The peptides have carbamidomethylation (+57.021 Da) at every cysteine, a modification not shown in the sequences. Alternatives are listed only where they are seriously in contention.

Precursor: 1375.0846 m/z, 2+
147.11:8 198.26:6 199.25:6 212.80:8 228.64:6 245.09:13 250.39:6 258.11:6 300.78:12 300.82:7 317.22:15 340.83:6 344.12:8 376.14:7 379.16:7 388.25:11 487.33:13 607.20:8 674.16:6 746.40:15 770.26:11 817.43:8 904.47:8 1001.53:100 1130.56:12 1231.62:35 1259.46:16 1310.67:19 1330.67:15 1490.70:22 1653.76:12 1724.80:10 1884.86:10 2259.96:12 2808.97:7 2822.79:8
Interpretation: MTEQPM[Oxidation]MCAYCVTEPSAGSDVAGIK
Estimated probability: 0.60
Not ruled out: MTEQPMM[Oxidation]CAYCVTEPSAGSDVAGIK - 0.35
From protein: Medium-chain specific acyl-CoA dehydrogenase, mitochondrial (Acadm, P08503); Neutral mass: 2748.155 Da
Labelled peaks for the leading candidate:
ion	m/z
y(1)	147.11
y(3)	317.22
y(4)	388.25
y(5)	487.33
y(8)	746.40
y(9)	817.43
y(10)	904.47
y(11)	1001.53
y(12)	1130.56
y(13)	1231.62
y(14)	1330.67
y(15)	1490.70
y(16)	1653.76
y(17)	1724.80
y(18)	1884.86
y(21)	2259.96
b(10)	1259.46
b(3)-H2O	344.12
internal PM[Oxidation]	245.09
internal PM[Oxidation]M	376.14
internal PM[Oxidation]MCA	607.20
internal PM[Oxidation]MCAY	770.26

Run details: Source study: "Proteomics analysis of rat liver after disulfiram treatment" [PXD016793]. The sample derives from Rattus norvegicus. Recorded for this sample: strain: Sprague-Dawley; material: liver; treatment: none (standard diet alone); dose: 0 mg/kg body weight; medium: standard diet; time: 12 weeks. Digest: trypsin. The peptide ions were fragmented by HCD; the mass spectrometer was Q Exactive.